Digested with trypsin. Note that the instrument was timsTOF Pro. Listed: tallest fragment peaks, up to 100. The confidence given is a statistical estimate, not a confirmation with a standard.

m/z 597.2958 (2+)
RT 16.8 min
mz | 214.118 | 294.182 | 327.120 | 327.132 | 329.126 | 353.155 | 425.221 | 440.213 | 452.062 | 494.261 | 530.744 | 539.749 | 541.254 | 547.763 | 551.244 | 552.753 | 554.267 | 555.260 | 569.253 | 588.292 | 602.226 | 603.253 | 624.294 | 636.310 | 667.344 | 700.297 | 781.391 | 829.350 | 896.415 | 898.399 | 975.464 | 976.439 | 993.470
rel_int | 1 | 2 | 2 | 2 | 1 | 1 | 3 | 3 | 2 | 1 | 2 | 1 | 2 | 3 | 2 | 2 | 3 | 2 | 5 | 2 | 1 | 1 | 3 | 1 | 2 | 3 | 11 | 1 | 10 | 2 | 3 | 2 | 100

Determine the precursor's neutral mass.
Result 1192.577 Da; calc: (m/z − 1.00728) × 2.

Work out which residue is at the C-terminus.
Lysine (K).

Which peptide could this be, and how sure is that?
VTPDNLEMFK
Chance of being right: 0.99

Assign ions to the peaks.
294.18	y2
327.13	internal PDN
425.22	y3
440.21	internal PDNL
547.76	y9^2+
554.27	y4
569.25	internal PDNLE
588.29	precursor-H2O^2+
667.34	y5
700.30	internal PDNLEM
781.39	y6
896.42	y7
975.46	y8-H2O
976.44	y8-NH3
993.47	y8

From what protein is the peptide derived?
Histone deacetylase RPD3 (RPD3, P32561), residues 89 to 98.

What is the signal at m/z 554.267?
m/z: 554.267 | Ion: y4 | Description: the last 4 residues (EMFK), charge 1+

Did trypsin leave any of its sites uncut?
Zero.

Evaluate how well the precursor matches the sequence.
m/z calculated: 597.2972. Resulting error: -2.3 ppm.